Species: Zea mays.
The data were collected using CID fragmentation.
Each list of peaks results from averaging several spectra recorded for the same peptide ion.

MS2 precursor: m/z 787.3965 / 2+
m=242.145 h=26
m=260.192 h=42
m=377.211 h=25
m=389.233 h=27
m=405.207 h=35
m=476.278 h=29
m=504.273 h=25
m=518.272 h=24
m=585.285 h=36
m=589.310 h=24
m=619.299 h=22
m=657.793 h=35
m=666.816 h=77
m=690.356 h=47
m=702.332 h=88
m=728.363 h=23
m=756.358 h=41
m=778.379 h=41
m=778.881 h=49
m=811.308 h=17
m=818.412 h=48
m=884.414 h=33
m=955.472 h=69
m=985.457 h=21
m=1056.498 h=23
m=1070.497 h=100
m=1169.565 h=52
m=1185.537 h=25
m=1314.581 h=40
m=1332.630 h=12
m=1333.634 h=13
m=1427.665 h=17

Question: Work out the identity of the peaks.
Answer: 260.192 = y2 +IK, 389.233 = y3 +E, 518.272 = y4 +E, 589.310 = y5 +A, 690.356 = y6 +T, 818.412 = y7 +Q, 955.472 = y8 +H, 1070.497 = y9 +D, 1169.565 = y10 +V, 585.285 = y10++, 1332.630 = y11 +Y, 666.816 = y11++, 702.332 = y12++ +A, 242.145 = b3 +GLA, 405.207 = b4 +Y, 504.273 = b5 +V, 619.299 = b6 +D, 756.358 = b7 +H, 884.414 = b8 +Q, 985.457 = b9 +T, 1056.498 = b10 +A, 1185.537 = b11 +E, 1314.581 = b12 +E, 657.793 = b12++, 1427.665 = b13 +I, 377.211 = a4, 476.278 = a5, 728.363 = a7, 778.379 = precursor-H2O++, 778.881 = precursor-NH3++, 1333.634 = y11 M+1

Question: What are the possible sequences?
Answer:
  GLAYVDHQTAEEIK (high)

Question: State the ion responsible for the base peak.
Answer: That peak, m/z 1070.497, is y9: the last 9 residues (DHQTAEEIK), charge 1+.

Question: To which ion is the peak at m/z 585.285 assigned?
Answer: The peak at m/z 585.285 is y10++: the last 10 residues (VDHQTAEEIK), charge 2+.